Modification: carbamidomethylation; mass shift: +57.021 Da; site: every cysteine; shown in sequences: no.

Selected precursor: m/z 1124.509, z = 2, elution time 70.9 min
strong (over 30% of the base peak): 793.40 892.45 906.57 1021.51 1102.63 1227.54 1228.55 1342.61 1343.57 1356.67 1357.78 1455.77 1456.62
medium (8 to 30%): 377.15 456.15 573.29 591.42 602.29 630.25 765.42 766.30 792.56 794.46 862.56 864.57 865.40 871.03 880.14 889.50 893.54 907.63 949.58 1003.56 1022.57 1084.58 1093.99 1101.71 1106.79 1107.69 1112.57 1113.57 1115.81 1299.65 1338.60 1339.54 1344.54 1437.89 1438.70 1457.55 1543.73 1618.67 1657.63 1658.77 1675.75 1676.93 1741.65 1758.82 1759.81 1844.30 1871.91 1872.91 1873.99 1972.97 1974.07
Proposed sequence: M[+15.9949]IGT[-18.0106]TAGYVGYDDNSNTLTEK
Confidence in the match: 45%
Other contenders: M[+15.9949]IGTT[-18.0106]AGYVGYDDNSNTLTEK 45%
Source protein: ATP-dependent Clp protease ATP-binding subunit ClpL (clpL, Q99R88)
Protein positions: 498-518
Organism: Staphylococcus aureus
Assignments under the best match: 1356.67: y12; 1227.54: b12; 1342.61: b13; 892.45: b9; 906.57: y8; 1456.62: b14; 1357.78: y12 isotope; 1021.51: y9; 1343.57: b13 isotope; 1228.55: b12 isotope; 1455.77: y13; 793.40: b8; 893.54: b9 isotope; 1022.57: y9 isotope; 1084.58: a11; 1871.91: b18; 1676.93: y15 isotope; 765.42: a8; 1112.57: b11; 1457.55: b14 isotope; 1872.91: b18 isotope; 949.58: b10; 1338.60: y12-H2O; 864.57: a9; 1675.75: y15; 602.29: a7; 907.63: y8 isotope; 1658.77: y15-NH3; 794.46: b8 isotope; 1113.57: b11 isotope; 1299.65: y11; 1657.63: b16; 792.56: y7; 1974.07: b19 isotope; 1115.81: parent-H2O++; 1972.97: b19; 1618.67: y14; 377.15: y3; 1543.73: b15; 889.50: y8-NH3; 1003.56: y9-H2O; 1339.54: y12-H2O isotope; 630.25: b7; 591.42: y5; 1758.82: b17; 573.29: b6

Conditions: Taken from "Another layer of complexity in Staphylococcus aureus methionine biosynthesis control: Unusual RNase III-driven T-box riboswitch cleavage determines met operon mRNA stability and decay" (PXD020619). This sample is of Staphylococcus aureus subsp. aureus str. Newman origin. The sample: strain: Newman; material: cells; medium: chemically defined medium without methionine; treatment: methionine addition after methionine deprivation; dose: 10 mM methionine; time: 60 min after methionine addition; method: Orbitrap Elite, label-free. Peptides were produced with trypsin as the protease. Tandem mass spectra were obtained by CID. Fragment tolerance: 0.5 m/z.